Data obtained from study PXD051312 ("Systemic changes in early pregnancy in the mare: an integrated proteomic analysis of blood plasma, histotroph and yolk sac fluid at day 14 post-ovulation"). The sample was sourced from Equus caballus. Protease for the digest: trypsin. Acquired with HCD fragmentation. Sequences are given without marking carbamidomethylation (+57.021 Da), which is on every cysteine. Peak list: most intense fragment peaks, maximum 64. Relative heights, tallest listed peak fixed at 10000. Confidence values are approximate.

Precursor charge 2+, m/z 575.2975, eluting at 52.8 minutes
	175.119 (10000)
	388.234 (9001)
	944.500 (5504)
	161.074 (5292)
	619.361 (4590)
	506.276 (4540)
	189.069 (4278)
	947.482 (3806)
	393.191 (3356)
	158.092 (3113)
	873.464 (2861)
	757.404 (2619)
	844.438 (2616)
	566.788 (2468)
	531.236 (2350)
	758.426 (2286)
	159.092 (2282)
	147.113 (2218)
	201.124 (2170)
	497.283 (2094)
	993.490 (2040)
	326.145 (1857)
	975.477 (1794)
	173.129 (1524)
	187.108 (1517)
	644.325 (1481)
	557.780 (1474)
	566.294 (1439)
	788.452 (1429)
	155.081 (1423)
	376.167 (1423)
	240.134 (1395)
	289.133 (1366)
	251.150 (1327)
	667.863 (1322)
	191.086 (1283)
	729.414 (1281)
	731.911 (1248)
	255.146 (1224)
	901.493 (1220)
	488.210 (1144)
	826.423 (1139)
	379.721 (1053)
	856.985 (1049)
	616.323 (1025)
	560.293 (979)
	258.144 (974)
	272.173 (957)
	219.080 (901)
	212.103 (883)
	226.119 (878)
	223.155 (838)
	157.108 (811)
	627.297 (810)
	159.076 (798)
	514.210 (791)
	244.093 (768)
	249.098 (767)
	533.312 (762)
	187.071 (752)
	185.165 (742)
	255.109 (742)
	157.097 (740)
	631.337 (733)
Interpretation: GMADRIISMR (99%)
Modifications: none | Calculated mass: 1148.5794 Da | Precursor mass error: +0.9 ppm | Share of listed intensity explained: 69% | Measured neutral mass: 1148.580 Da
Assignments: 175.119 -> y1 | 393.191 -> y3 | 506.276 -> y4 | 619.361 -> y5 | 388.234 -> y6^2+ | 189.069 -> b2 | 531.236 -> b5 | 644.325 -> b6 | 757.404 -> b7 | 844.438 -> b8 | 975.477 -> b9 | 157.108 -> y1-H2O | 158.092 -> y1-NH3 | 289.133 -> y2-NH3 | 376.167 -> y3-NH3 | 379.721 -> y6-NH3^2+ | 873.464 -> y7-NH3 | 944.500 -> y8-NH3 | 514.210 -> b5-NH3 | 627.297 -> b6-NH3 | 826.423 -> b8-H2O | 161.074 -> a2 | 616.323 -> a6 | 729.414 -> a7 | 947.482 -> a9 | 566.294 -> p-H2O^2+ | 566.788 -> p-NH3^2+ | 159.076 -> int. AD-CO | 173.129 -> int. IS-CO | 187.071 -> int. AD | 191.086 -> int. SM-CO | 201.124 -> int. IS | 219.080 -> int. SM